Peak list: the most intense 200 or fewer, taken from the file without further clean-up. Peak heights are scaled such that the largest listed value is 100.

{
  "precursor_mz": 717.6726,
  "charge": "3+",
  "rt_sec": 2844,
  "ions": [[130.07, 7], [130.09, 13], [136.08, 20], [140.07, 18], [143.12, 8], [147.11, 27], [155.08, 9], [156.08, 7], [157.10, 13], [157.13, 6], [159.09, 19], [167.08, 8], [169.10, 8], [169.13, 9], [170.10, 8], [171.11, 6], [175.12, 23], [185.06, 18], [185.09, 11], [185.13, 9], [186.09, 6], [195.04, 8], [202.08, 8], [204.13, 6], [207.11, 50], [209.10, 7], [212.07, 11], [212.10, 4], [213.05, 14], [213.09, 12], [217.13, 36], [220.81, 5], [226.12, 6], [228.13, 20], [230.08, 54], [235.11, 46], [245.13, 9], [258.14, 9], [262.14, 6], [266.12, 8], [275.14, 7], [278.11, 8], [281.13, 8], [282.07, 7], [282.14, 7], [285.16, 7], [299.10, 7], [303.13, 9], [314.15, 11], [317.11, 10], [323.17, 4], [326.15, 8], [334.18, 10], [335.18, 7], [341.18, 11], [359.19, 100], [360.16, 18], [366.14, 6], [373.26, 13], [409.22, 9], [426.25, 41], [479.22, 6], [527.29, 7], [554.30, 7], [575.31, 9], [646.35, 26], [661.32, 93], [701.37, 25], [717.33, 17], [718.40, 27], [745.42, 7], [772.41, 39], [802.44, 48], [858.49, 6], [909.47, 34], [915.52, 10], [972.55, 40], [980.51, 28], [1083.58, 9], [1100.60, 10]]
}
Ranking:
1) DNSPFDGPGGNLAHAFQPGPR: 0.90
PTMs: none
Mass error: +1.4 ppm
Explained intensity: 26%
Cleavages seen: 9 of 20
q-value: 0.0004
Source protein: Interstitial collagenase (MMP1, Q9XSZ5)
Position in protein: 170-190
Observed mass: 2149.996 Da
Order not shown by the fragments: D1-N2, P4-L12, P18-P20
Peaks accounted for:
y1 175.12
a2 202.08
b2-H2O 212.07
internal GPG 212.10
b2-NH3 213.05
b2 230.08
internal GNL 285.16
b3-H2O 299.10
b3 317.11
internal PGGN 326.15
internal PFD 360.16
y4-NH3 409.22
y4 426.25
y5 554.30
y6 701.37
y7 772.41
y8 909.47
y9 980.51

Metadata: Organism(s): Equus caballus. Experimental condition: material: synovial fluid; health: osteoarthritis; extract: ProteoMiner low-abundance protein enrichment, on-bead tryptic digest. The peptides come from proteins digested with trypsin. MS/MS acquired on Q Exactive.